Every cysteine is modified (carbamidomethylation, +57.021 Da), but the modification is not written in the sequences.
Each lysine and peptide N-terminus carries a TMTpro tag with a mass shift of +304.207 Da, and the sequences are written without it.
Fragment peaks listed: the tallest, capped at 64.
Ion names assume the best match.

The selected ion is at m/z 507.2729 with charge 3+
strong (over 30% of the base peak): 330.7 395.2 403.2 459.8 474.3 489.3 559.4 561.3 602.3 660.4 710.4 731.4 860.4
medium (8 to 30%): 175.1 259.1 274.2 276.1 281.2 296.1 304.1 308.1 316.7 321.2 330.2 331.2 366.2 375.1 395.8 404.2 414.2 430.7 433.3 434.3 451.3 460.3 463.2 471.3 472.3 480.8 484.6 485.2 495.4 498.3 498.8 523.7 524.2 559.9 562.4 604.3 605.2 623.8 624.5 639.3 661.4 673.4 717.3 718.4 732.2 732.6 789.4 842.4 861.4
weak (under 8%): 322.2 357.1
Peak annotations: 175.1 -> y1 +R, 274.2 -> y2 +V, 403.2 -> y3 +E, 474.3 -> y4 +A, 602.3 -> y5 +Q, 731.4 -> y6 +E, 366.2 -> y6^2, 860.4 -> y7 +E, 430.7 -> y7^2, 433.3 -> b1 +Q, 561.3 -> b2 +Q, 660.4 -> b3 +V, 789.4 -> b4 +E, 459.8 -> b5^2 +E, 523.7 -> b6^2 +Q, 559.4 -> b7^2 +A, 623.8 -> b8^2 +E, 673.4 -> b9^2 +V, 357.1 -> y6-H2O^2, 404.2 -> y3 iso1, 562.4 -> b2 iso1, 661.4 -> b3 iso1, 732.2 -> y6 iso1, 861.4 -> y7 iso1
Best hit: QQVEEQAEVR
Confidence in the match: very high
Alternative assignments: none
Modifications: only the fixed ones
Elemental formula: C57[13C]7H107N17[15N]2O23
Calculated mass: 1518.7963 Da
Precursor mass error: +0.4 ppm
Backbone bonds with an ion: 9 of 9
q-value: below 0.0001
Protein match: Superfamily II DNA and RNA helicase (KY5_6042, A0A291QGX1)
Taxon: Streptomyces formicae
Neutral mass: 1518.797 Da

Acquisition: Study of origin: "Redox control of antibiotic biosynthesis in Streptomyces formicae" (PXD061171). The sample derives from Streptomyces formicae. Sample conditions: material: whole-cell biomass; medium: SFM agar; time: 5 days growth. The protein sample was treated with trypsin for digestion. Fragment spectra were generated by CID and measured on Orbitrap Eclipse. Expect fragment mass errors of up to 0.5 m/z.